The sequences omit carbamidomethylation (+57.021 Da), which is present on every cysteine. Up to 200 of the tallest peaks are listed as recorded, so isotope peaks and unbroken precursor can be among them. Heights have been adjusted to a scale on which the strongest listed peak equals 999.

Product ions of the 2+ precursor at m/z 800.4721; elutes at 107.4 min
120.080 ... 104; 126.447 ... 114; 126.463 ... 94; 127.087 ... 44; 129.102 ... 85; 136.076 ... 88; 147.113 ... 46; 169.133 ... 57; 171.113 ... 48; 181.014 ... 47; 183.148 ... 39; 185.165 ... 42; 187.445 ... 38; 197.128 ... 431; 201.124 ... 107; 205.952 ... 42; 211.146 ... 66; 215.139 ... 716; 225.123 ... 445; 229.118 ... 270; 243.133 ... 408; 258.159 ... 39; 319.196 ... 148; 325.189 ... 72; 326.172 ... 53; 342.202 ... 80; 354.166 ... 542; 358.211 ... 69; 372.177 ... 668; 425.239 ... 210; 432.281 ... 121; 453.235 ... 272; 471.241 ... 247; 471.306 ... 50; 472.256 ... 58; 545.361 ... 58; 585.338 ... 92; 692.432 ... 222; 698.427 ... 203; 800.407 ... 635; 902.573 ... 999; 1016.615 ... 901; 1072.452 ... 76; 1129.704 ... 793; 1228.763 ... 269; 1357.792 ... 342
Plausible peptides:
1. EIEVINPLFLLTAK (confidence 0.99)
Elemental formula: C76H126N16O21; Calculated monoisotopic mass: 1598.9283 Da; Intensity explained: 76%; Source protein: Obg-like ATPase 1 (SMACR_04940, A0A8S8ZFH1); Order taken from the database: E1-I2, P7-L8, T12-A13
Labelled peaks:
120.080  imm F
129.102  y1-H2O
147.113  y1
201.124  y2-NH3
215.139  a2
225.123  b2-H2O
229.118  internal EV
243.133  b2
319.196  y3
342.202  internal IEV
354.166  b3-H2O
358.211  internal PLF
372.177  b3
432.281  y4
453.235  b4-H2O
471.241  b4
472.256  internal NPLF
545.361  y5
692.432  y6
902.573  y8
1016.615  y9
1129.704  y10
1228.763  y11
1357.792  y12

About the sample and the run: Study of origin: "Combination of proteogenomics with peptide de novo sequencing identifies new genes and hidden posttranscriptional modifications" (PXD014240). Species: Sordaria macrospora. Recorded for this sample: strain: R19027 (wild type); genotype: wild type; genome: PRJNA391581; material: mycelium; time: 7 days; medium: BMM liquid medium; method: trypsin digestion, pH 8. Protease for the digest: trypsin.